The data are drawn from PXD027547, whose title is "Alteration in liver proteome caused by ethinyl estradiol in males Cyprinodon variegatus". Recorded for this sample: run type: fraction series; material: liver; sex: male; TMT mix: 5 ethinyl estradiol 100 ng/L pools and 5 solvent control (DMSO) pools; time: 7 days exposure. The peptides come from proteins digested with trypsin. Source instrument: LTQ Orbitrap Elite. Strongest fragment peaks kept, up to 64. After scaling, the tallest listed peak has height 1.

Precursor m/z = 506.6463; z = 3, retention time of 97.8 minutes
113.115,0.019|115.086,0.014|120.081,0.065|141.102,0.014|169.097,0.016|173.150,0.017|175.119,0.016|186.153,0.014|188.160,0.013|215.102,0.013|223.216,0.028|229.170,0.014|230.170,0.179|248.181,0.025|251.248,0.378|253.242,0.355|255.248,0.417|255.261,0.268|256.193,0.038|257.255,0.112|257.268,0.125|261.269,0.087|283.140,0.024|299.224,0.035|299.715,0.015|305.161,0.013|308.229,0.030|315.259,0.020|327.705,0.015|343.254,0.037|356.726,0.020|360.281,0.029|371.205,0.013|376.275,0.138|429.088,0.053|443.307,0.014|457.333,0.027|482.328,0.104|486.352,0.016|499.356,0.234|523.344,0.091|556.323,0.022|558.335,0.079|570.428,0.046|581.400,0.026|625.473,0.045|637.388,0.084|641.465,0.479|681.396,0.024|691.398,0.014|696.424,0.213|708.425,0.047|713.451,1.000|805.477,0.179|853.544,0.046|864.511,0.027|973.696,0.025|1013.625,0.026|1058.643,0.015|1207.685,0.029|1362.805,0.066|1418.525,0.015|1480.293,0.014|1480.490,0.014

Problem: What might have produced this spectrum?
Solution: (+229.16)-LRVDPANFK(+229.16), 99%

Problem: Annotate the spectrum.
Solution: 376.275 y1 +K(+229.16); 523.344 y2 +F; 637.388 y3 +N; 708.425 y4 +A; 805.477 y5 +P; 343.254 b1 +(+229.16)-L; 499.356 b2 +R; 299.715 b3++ +V; 713.451 b4 +D; 691.398 y4-NH3; 482.328 b2-NH3; 581.400 b3-NH3; 696.424 b4-NH3; 864.511 b6-NH3; 315.259 a1; 570.428 a3; 141.102 PA-CO internal; 169.097 PA internal; 215.102 VD internal; 283.140 PAN internal; 371.205 RVD internal; 120.081 imm(F); 230.170 whole tag

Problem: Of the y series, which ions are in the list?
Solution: y1, y2, y3, y4 and y5.

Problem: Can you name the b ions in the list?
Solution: b1, b2, b3 and b4.

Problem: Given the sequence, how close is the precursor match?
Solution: The expected m/z is 506.6450, making the error +2.6 ppm.